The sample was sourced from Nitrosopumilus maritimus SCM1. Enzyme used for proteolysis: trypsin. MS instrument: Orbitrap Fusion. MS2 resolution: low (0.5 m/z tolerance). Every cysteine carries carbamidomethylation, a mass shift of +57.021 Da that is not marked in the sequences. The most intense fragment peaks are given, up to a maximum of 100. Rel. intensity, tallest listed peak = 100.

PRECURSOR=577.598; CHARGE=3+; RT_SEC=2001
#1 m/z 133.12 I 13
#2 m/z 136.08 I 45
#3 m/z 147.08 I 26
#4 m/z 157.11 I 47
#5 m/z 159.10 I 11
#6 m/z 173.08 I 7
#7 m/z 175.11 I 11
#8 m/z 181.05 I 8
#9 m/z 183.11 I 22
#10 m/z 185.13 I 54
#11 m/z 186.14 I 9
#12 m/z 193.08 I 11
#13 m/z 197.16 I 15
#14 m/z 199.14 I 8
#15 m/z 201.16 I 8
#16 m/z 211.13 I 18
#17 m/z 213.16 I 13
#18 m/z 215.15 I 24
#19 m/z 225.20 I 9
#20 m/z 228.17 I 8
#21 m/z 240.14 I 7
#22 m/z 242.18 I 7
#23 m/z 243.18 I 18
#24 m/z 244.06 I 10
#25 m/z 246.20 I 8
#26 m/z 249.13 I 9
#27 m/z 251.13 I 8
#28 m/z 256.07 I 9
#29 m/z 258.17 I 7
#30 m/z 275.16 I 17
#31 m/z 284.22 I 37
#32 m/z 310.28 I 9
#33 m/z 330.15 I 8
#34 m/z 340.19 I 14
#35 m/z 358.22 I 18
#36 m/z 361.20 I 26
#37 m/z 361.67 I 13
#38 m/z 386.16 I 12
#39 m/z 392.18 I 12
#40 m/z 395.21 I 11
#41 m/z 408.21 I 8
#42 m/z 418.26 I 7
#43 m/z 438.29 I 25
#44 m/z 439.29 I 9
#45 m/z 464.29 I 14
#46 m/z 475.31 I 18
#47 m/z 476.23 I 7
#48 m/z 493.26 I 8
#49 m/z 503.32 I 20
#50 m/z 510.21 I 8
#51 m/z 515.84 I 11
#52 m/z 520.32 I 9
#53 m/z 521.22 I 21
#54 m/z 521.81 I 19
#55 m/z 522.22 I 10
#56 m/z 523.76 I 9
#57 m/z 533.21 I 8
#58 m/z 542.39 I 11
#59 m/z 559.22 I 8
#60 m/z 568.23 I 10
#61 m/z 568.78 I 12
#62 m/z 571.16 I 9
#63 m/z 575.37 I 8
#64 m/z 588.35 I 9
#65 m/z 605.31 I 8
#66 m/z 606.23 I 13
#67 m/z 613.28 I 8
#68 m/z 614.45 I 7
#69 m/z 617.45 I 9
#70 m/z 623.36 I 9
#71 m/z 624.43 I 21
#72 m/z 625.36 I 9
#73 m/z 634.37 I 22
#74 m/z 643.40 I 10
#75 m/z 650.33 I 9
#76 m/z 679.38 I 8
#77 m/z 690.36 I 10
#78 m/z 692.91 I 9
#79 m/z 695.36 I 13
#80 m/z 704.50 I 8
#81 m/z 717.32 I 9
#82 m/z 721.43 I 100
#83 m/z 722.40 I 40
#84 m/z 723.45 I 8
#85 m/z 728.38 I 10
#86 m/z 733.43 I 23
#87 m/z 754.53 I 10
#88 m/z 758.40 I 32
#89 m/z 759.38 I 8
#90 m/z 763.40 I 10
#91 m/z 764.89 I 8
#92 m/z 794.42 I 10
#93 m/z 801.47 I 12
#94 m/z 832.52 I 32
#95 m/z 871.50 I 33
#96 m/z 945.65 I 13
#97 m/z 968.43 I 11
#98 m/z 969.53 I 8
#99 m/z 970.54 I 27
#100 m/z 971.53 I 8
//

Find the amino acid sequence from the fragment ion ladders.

The precursor ion (m/z 577.598, charge 3+) has a neutral mass of 1729.772 Da.

y ladder as read from the C-terminus, with water plus a proton (19.018) as the base:
y1 147.08: +128.06 = K/Q
y2 275.16: +128.08 = K/Q
y3 438.29: +163.13 = Y
y4 624.43: +186.14 = W
y5 721.43: +97.00 = P
y7 968.43: +247.00 = tentatively C(+57.02) + S, order unknown
Last y ion to whole peptide (MH+): 762.35 = a gap of unknown composition

b ions in order from the N-terminus, measured from a proton (1.007):
b2 243.18: +242.17 = tentatively E + L/I, or K/Q + N, order unknown
b3 358.22: +115.04 = D
b4 521.22: +163.00 = Y
b5 634.37: +113.15 = L/I
b6 763.40: +129.03 = E

The steps fix <gap 242.17>DYLE<gap 247.00>PWY(K/Q)(K/Q), where a mass stands for residues that they leave open. I and L are not distinguished.

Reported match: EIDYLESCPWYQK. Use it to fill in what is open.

The gap of 242.17 is EI, calculated 242.127.
The gap of 247.00 is SC[Carbamidomethyl], calculated 247.063.
Its calculated mass is 1729.766 Da, and the precursor gives 1729.772.

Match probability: 0.99
Ions assigned: 136.08: Imm-Y, 147.08: y1, 159.10: Imm-W, 215.15: a2, 225.20: b2-H2O, 243.18: b2, 258.17: y2-NH3, 275.16: y2, 340.19: b3-H2O, 358.22: b3, 438.29: y3, 439.29: y3 iso1, 493.26: a4, 521.22: b4, 624.43: y4, 625.36: y4 iso1, 634.37: b5, 721.43: y5, 722.40: y5 iso1, 763.40: b6, 801.47: y12^2, 968.43: y7, 969.53: y7 iso1